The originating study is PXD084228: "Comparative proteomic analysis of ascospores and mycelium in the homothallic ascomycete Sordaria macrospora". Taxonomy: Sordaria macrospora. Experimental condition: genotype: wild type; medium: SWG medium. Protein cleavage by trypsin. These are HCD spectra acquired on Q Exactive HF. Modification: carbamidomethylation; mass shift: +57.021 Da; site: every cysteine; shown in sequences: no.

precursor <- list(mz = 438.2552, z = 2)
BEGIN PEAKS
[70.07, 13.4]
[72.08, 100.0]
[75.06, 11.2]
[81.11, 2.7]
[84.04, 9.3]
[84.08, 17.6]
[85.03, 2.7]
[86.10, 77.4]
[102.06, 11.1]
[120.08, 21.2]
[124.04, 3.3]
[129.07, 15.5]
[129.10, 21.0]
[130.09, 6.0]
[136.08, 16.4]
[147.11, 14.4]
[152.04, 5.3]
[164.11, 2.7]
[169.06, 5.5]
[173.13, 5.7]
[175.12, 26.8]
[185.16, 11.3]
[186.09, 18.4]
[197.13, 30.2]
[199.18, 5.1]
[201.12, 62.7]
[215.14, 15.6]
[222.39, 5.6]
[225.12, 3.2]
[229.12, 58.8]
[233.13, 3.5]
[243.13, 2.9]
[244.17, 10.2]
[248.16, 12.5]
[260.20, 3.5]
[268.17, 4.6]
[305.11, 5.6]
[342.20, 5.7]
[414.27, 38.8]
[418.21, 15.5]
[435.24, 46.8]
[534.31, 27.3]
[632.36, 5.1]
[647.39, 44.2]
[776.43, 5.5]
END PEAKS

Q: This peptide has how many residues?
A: 7 residues in total.

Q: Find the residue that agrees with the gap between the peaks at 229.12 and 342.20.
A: The separation is 113.08, consistent with leucine or isoleucine (L/I) at residue mass 113.08.

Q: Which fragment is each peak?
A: 175.12 is y1 +R | 435.24 is y3 +PY | 534.31 is y4 +V | 647.39 is y5 +I | 776.43 is y6 +E | 229.12 is b2 +VE | 342.20 is b3 +I | 418.21 is y3-NH3 | 201.12 is a2 | 197.13 is int. VP | 215.14 is int. EI-CO | 225.12 is int. EI-H2O | 243.13 is int. EI | 70.07 is imm. P | 72.08 is imm. V | 84.04 is imm. E-H2O | 86.10 is imm. L/I | 102.06 is imm. E | 136.08 is imm. Y

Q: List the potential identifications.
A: VEIVPYR 0.99

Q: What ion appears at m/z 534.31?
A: It is y4 at m/z 534.31: the last 4 residues (VPYR), charge 1+.

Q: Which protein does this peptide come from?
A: dihydroorotase (SMACR_05564, A0A8S8ZXF4), residues 340 to 346.